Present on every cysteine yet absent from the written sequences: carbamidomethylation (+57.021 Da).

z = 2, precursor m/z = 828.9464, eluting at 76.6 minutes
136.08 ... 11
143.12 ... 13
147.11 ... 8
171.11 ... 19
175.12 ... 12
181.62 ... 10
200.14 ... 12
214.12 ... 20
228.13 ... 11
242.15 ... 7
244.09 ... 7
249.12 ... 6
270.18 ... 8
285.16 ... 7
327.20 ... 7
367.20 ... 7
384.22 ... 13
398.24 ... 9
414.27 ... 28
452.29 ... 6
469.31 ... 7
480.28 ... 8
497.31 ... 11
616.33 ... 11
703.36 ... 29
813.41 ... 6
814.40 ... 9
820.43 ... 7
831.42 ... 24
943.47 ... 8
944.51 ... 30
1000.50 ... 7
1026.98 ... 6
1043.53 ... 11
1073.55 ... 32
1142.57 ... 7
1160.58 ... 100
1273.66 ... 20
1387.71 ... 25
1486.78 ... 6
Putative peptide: GIVNLSELQSSDGPLK
Estimated confidence: near certain, 99%
Molecular formula: C71H121N19O26 | Monoisotopic mass: 1655.8730 Da | Matched intensity: 83% | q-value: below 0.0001 | Protein's organism: Cricetulus griseus | Order not shown by the fragments: G1-I2, S11-D12, G13-L15
Labelled peaks: 147.11 (y1); 414.27 (y4); 616.33 (y6); 703.36 (y7); 831.42 (y8); 944.51 (y9); 1073.55 (y10); 1160.58 (y11); 1273.66 (y12); 1387.71 (y13); 1486.78 (y14); 171.11 (b2); 270.18 (b3); 384.22 (b4); 497.31 (b5); 813.41 (y8-H2O); 814.40 (y8-NH3); 1142.57 (y11-H2O); 367.20 (b4-NH3); 480.28 (b5-NH3); 143.12 (a2); 469.31 (a5); 820.43 (prec-NH3²⁺); 200.14 (int NL-CO); 214.12 (int VN); 228.13 (int NL); 242.15 (int LQ); 327.20 (int IVN)

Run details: Sample: Cricetulus griseus. The proteins underwent trypsin digestion. Setup: Orbitrap Eclipse, HCD.